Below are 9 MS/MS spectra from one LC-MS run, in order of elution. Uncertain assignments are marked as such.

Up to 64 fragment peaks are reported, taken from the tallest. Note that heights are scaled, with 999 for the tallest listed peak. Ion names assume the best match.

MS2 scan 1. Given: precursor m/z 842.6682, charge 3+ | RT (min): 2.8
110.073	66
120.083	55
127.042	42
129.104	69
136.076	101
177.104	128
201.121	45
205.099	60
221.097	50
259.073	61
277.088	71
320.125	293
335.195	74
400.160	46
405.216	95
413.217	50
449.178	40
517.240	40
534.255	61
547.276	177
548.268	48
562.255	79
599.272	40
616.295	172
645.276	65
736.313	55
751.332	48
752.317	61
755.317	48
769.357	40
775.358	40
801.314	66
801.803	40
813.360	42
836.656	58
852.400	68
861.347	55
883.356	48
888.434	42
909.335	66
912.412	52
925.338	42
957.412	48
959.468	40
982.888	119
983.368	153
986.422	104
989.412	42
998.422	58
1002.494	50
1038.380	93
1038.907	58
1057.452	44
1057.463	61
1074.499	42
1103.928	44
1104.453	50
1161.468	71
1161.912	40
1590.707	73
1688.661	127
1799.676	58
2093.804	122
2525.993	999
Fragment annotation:
335.195 y3 +TSK
547.276 y5 +PD
986.422 y9
1057.452 y10 +A
801.314 y16(2+)
1688.661 y17 +S
982.888 y19(2+) +M[+15.9949]E
2093.804 y20 +E
1103.928 y21(2+) +I
1161.468 y22(2+) +D
205.099 b2 +GF
320.125 b3 +D
562.255 b5 +IE
1038.907 b20(2+)
129.104 y1-H2O
616.295 y6-H3PO4
888.434 y9-H3PO4
959.468 y10-H3PO4
1074.499 y11-H3PO4
752.317 y16-H3PO4(2+)
1590.707 y17-H3PO4
1799.676 y18-H2O
998.422 y20-H3PO4(2+)
1038.380 y20-H2O(2+)
1104.453 b11-CH4SO
177.104 a2
836.656 parent-H2O(3+)
2525.993 parent
277.088 internal EM[+15.9949]
120.083 immonium F
Peptide: GFDIEM[+15.9949]ESGDADADAGSKS[+79.9663]PDTSK
Probability: 0.95

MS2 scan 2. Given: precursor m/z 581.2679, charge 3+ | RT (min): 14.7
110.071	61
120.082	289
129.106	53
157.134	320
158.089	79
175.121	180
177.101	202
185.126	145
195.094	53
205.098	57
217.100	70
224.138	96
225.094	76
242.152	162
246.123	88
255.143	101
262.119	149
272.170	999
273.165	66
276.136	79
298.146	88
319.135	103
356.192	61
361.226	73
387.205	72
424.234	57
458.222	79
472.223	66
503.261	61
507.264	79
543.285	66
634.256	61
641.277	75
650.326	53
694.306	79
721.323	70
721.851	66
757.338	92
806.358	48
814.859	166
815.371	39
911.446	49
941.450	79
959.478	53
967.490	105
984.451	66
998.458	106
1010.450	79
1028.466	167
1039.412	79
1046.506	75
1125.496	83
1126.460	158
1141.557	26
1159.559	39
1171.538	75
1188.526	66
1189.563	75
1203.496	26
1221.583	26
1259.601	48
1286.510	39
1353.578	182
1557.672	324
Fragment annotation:
175.121 y1 +R
272.170 y2 +P
641.277 y5 +TST[+79.9663]
1039.412 y9
1126.460 y10 +S
1353.578 y12 +NL
1557.672 y14 +GF
814.859 y15(2+) +A
185.126 b2 +LA
242.152 b3 +G
503.261 b5 +FN
255.143 y2-NH3
543.285 y5-H3PO4
941.450 y9-H3PO4
1028.466 y10-H3PO4
1141.557 y11-H3PO4
806.358 y15-NH3(2+)
224.138 b3-H2O
157.134 a2
177.101 internal GF-CO
205.098 internal GF
262.119 internal FN
276.136 internal AGF
110.071 immonium H
120.082 immonium F
Peptide: LAGFNLSSSSHTST[+79.9663]PR
Probability: 0.60
Other contenders: LAGFNLSSSSHTS[+79.9663]TPR, probability 0.20; LAGFNLSSSSHT[+79.9663]STPR, probability 0.15
Positional isomers that this scan does not fully resolve.

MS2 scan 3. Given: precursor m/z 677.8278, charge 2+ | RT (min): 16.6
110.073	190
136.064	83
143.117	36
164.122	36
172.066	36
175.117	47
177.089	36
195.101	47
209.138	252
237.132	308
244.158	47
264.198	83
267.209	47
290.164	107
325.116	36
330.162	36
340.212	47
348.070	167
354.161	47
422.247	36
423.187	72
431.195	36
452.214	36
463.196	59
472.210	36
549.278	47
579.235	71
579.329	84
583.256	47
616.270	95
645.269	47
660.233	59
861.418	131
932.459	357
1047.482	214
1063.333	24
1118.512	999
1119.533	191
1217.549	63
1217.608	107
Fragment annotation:
175.117 y1 +R
861.418 y7
932.459 y8 +A
1047.482 y9 +D
1118.512 y10 +A
1217.608 y11 +V
237.132 b2 +HV
290.164 b3-H2O
209.138 a2
110.073 immonium H
Peptide: HVADASSQQQQR
Probability: 0.99
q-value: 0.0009

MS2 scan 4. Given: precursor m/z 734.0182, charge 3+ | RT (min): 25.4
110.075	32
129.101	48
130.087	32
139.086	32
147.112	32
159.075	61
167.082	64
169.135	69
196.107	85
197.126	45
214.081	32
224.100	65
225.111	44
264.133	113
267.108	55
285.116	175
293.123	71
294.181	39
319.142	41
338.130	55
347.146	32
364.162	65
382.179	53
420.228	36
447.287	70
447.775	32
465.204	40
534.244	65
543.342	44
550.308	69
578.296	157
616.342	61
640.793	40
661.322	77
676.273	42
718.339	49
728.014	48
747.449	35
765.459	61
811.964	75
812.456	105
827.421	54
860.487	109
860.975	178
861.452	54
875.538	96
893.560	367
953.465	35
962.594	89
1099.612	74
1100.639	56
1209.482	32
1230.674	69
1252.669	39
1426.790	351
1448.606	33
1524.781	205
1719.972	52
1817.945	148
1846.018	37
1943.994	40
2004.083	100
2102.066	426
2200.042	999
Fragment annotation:
147.112 y1 +K
543.342 y5
893.560 y8 +PPR
447.287 y8(2+)
1524.781 y13
1817.945 y16 +PPV
159.075 b2 +AS
676.273 b7
129.101 y1-H2O
130.087 y1-NH3
875.538 y8-H2O
962.594 y9-H3PO4
1230.674 y11-H3PO4
1426.790 y13-H3PO4
811.964 y15-H3PO4(2+)
1719.972 y16-H3PO4
860.487 y16-H3PO4(2+)
1943.994 y18-H3PO4
285.116 b4-H3PO4
382.179 b5-H3PO4
578.296 b7-H3PO4
728.014 parent-H2O(3+)
2200.042 parent
294.181 internal PPV
Peptide: ASGS[+79.9663]PPVPVMHS[+79.9663]PPRPVTVK
Probability: 0.90
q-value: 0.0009

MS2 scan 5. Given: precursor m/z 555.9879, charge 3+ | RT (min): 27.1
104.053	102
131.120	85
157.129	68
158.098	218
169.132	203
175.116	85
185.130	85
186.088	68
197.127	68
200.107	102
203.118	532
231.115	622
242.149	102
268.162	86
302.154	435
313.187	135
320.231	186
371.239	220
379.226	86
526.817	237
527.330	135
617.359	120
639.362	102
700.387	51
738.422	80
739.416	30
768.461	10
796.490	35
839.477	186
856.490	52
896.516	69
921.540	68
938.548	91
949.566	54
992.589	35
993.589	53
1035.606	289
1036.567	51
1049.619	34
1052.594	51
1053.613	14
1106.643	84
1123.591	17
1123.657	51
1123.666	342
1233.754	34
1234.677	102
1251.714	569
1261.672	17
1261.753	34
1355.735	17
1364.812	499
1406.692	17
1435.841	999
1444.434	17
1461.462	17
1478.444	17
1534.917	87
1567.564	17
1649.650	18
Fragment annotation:
175.116 y1 +R
371.239 y3 +PV
856.490 y7
526.817 y9(2+) +PV
1123.657 y10 +A
1251.714 y11 +Q
1364.812 y12 +L
1435.841 y13 +A
1534.917 y14 +V
231.115 b2 +MV
302.154 b3 +A
639.362 y5-NH3
738.422 y6-NH3
839.477 y7-NH3
938.548 y8-NH3
1035.606 y9-NH3
1106.643 y10-NH3
1234.677 y11-NH3
617.359 y11-H2O(2+)
203.118 a2
169.132 internal PV-CO
197.127 internal PV
242.149 internal LQ
313.187 internal ALQ
104.053 immonium M
Peptide: MVALQAPVTVERPVR
Probability: 0.99
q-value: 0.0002

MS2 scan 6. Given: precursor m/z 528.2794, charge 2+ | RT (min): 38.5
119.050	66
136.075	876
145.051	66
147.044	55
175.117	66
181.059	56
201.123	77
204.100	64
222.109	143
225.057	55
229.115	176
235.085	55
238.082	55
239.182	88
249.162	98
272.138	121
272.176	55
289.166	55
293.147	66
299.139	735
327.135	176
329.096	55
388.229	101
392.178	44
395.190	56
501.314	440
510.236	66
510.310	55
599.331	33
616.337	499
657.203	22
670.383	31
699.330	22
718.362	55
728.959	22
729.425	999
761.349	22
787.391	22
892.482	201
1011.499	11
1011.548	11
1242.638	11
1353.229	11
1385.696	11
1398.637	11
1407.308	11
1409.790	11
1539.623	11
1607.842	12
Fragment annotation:
175.117 y1 +R
289.166 y2 +N
388.229 y3 +V
501.314 y4 +L
616.337 y5 +D
729.425 y6 +I
892.482 y7 +Y
327.135 b2 +YY
272.138 y2-NH3
299.139 a2
392.178 internal YID
136.075 immonium Y
Peptide: YYIDLVNR
Probability: 0.99
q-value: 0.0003

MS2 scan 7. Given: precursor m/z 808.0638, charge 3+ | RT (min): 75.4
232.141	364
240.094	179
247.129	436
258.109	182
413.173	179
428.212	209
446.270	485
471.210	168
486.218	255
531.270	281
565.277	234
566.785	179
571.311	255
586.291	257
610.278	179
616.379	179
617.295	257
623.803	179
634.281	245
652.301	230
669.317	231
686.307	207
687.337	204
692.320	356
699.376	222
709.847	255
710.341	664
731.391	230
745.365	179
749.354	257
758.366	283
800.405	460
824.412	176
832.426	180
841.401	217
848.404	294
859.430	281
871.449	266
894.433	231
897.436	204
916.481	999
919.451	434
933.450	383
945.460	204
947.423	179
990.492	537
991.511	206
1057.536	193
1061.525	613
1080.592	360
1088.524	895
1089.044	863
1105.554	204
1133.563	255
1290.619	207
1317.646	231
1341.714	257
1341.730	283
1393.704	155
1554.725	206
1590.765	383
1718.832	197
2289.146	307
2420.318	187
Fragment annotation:
247.129 y2 +ID
933.450 y9
1105.554 y11 +TA
1290.619 y14 +GGA
749.354 b7
848.404 b8 +V
919.451 b9 +A
990.492 b10 +A
1061.525 b11 +A
531.270 b11(2+)
566.785 b12(2+) +A
623.803 b14(2+) +GG
1317.646 b15 +A
709.847 b16(2+) +T
745.365 b17(2+) +A
1590.765 b18 +T
824.412 b19(2+) +G
1718.832 b20 +A
1088.524 b24(2+)
2289.146 b25 +I
486.218 y4-H2O
758.366 y7-NH3
617.295 b6-NH3
586.291 b13-H2O(2+)
894.433 b21-H2O(2+)
258.109 internal QE
Peptide: GKFTAEDVAAAAGGATATGASLQEID
Probability: 0.99
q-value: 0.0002

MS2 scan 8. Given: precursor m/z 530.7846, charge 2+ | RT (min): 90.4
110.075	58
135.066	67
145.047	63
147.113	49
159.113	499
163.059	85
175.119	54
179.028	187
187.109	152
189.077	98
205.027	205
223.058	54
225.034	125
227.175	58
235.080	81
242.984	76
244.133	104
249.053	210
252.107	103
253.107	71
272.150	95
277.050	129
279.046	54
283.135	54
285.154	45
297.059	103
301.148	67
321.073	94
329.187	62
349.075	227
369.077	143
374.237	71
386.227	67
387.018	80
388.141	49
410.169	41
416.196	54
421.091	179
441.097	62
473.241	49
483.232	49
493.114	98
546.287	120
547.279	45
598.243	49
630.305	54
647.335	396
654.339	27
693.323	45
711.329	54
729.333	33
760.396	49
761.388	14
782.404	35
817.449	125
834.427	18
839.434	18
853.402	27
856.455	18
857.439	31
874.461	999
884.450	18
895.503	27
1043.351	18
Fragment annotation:
147.113 y1 +K
374.237 y3 +NL
546.287 y5 +GD
647.335 y6 +T
817.449 y8 +GI
874.461 y9 +G
187.109 b2 +SV
244.133 b3 +G
301.148 b4 +G
630.305 y6-NH3
856.455 y9-H2O
857.439 y9-NH3
283.135 b4-H2O
159.113 a2
Peptide: SVGGITGDNLK
Probability: 0.99
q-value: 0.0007

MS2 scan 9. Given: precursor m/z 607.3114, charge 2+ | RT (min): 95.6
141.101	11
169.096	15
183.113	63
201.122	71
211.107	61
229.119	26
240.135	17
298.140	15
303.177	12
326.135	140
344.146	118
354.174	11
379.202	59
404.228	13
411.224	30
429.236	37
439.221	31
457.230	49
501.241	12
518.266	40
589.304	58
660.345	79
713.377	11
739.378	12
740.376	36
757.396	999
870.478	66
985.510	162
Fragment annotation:
303.177 y3 +GAR
404.228 y4 +T
518.266 y5 +N
589.304 y6 +A
660.345 y7 +A
757.396 y8 +P
379.202 y8(2+)
870.478 y9 +L
985.510 y10 +D
229.119 b2 +EV
344.146 b3 +D
457.230 b4 +L
501.241 y5-NH3
739.378 y8-H2O
740.376 y8-NH3
211.107 b2-H2O
326.135 b3-H2O
439.221 b4-H2O
201.122 a2
429.236 a4
141.101 internal PA-CO
169.096 internal PA
240.135 internal PAA
Peptide: EVDLPAANTGAR
Probability: 0.99
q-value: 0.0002

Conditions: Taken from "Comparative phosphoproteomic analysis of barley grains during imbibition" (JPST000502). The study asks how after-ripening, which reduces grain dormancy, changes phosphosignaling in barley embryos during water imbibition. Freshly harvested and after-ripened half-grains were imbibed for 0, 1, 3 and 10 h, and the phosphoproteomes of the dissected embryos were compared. The protease here was trypsin. MS/MS acquired on TripleTOF 5600.